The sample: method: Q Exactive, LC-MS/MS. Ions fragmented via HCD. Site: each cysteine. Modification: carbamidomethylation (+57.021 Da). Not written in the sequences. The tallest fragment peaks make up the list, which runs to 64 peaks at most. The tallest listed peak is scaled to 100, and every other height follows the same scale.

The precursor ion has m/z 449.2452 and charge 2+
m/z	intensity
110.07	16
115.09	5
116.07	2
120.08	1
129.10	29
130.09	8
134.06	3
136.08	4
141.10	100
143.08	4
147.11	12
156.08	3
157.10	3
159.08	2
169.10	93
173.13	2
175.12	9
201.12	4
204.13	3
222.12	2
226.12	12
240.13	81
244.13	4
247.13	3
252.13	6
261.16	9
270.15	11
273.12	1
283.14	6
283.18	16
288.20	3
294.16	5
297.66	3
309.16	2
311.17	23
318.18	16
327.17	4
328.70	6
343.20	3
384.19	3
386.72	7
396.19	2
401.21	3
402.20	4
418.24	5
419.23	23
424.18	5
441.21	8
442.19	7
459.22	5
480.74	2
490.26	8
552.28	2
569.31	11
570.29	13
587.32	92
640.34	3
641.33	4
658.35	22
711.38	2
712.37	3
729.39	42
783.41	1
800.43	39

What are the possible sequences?
  PAAAPATGNK, almost certain

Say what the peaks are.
{"y1": 147.11, "y2": 261.16, "y3": 318.18, "y4": 419.23, "y5": 490.26, "y6": 587.32, "y6++": 294.16, "y7": 658.35, "y8": 729.39, "y9": 800.43, "b2": 169.10, "b3": 240.13, "b4": 311.17, "y1-H2O": 129.10, "y1-NH3": 130.09, "y2-NH3": 244.13, "y4-H2O": 401.21, "y4-NH3": 402.20, "y6-H2O": 569.31, "y6-NH3": 570.29, "y7-H2O": 640.34, "y8-H2O": 711.38, "y8-NH3": 712.37, "y9-NH3": 783.41, "b3-H2O": 222.12, "a2": 141.10, "a4": 283.18, "internal-AA-CO": 115.09, "internal-AA": 143.08, "internal-TG": 159.08, "internal-PAT-H2O": 252.13, "internal-PAT": 270.15, "internal-TGN": 273.12, "internal-PATG": 327.17, "internal-PATGN": 441.21}

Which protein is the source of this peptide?
2-oxoglutarate dehydrogenase complex component E1 (OGDH, Q02218), residues 990 to 999.

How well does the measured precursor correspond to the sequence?
Calc. m/z 449.2431, error +4.7 ppm.